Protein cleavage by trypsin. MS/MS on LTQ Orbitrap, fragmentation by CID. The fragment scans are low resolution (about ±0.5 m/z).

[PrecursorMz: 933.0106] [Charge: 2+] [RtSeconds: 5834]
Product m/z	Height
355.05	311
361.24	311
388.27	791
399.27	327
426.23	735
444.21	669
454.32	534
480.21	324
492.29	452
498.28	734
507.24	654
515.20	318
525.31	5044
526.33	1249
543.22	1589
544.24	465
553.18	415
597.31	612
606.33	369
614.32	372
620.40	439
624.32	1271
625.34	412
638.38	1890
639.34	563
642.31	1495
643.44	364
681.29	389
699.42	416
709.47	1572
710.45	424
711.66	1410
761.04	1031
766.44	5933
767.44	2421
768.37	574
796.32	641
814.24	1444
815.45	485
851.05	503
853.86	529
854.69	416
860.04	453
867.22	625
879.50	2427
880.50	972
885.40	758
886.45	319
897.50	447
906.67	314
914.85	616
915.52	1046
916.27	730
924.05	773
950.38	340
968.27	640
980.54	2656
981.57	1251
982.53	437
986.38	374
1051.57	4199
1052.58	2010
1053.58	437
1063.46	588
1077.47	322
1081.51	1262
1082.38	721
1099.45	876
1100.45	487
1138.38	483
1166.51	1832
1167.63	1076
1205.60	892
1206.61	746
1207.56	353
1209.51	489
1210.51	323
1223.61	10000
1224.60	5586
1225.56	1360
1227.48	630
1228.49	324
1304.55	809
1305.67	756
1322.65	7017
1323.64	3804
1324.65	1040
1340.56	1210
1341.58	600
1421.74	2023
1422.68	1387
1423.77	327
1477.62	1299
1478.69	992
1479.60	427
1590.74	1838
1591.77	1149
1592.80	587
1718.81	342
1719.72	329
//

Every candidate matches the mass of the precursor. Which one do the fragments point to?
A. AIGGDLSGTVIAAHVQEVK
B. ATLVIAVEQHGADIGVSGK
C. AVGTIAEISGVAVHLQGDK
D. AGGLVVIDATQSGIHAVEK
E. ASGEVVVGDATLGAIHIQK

E
b and y ions matched: 5 for A, 6 for B, 10 for C, 6 for D and 31 for E.

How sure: 99%
Matched peaks: 388.27 y(3); 525.31 y(4); 638.38 y(5); 709.47 y(6); 766.44 y(7); 879.50 y(8); 980.54 y(9); 1051.57 y(10); 1166.51 y(11); 1223.61 y(12); 1322.65 y(13); 1421.74 y(14); 711.66 y(14) 2+; 761.04 y(15) 2+; 897.50 y(18) 2+; 444.21 b(5); 543.22 b(6); 642.31 b(7); 699.42 b(8); 814.24 b(9); 885.40 b(10); 986.38 b(11); 1099.45 b(12); 1227.48 b(14); 1340.56 b(15); 1477.62 b(16); 1590.74 b(17); 1718.81 b(18); 507.24 y(4)-H2O; 620.40 y(5)-H2O; 1205.60 y(12)-H2O; 426.23 b(5)-H2O; 624.32 b(7)-H2O; 681.29 b(8)-H2O; 796.32 b(9)-H2O; 1081.51 b(12)-H2O; 1209.51 b(14)-H2O; 515.20 a(6); 614.32 a(7); 924.05 prec-H2O 2+; 526.33 y(4) iso1; 544.24 b(6) iso1; 625.34 b(7)-H2O iso1; 639.34 y(5) iso1; 643.44 b(7) iso1; 710.45 y(6) iso1; 767.44 y(7) iso1; 880.50 y(8) iso1; 886.45 b(10) iso1; 981.57 y(9) iso1; 1052.58 y(10) iso1; 1082.38 b(12)-H2O iso1; 1100.45 b(12) iso1; 1167.63 y(11) iso1; 1210.51 b(14)-H2O iso1; 1224.60 y(12) iso1; 1228.49 b(14) iso1; 1323.64 y(13) iso1; 1341.58 b(15) iso1; 1422.68 y(14) iso1; 1478.69 b(16) iso1; 1591.77 b(17) iso1; 1719.72 b(18) iso1